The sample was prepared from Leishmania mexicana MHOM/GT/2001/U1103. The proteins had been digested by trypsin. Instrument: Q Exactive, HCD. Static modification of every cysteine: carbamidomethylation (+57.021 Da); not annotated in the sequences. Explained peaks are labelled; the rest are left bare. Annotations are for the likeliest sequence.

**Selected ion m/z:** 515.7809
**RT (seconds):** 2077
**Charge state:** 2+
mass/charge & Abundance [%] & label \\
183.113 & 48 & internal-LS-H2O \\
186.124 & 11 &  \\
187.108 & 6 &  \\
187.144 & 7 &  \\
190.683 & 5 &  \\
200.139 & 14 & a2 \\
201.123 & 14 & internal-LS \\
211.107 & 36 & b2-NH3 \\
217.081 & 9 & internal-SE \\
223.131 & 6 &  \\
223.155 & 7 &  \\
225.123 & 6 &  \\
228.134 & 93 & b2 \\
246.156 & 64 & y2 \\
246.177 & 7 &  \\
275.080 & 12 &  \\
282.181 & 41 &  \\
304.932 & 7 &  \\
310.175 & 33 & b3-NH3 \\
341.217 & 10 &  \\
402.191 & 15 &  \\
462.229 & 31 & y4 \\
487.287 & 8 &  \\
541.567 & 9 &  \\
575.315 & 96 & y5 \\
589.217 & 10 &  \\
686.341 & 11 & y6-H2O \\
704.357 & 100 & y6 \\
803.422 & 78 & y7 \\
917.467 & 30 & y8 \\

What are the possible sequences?
LNVELSEAR, very high

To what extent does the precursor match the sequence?
theoretical_mz=515.7800; error=+1.7 ppm.

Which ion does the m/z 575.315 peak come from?
m/z 575.315 is due to y5, that is, the last 5 residues (LSEAR), charge 1+.

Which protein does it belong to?
Uncharacterized protein (LMXM_36_5340, E9ATW8), residues 339 to 347.

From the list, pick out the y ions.
y2, y4, y5, y6, y7 and y8.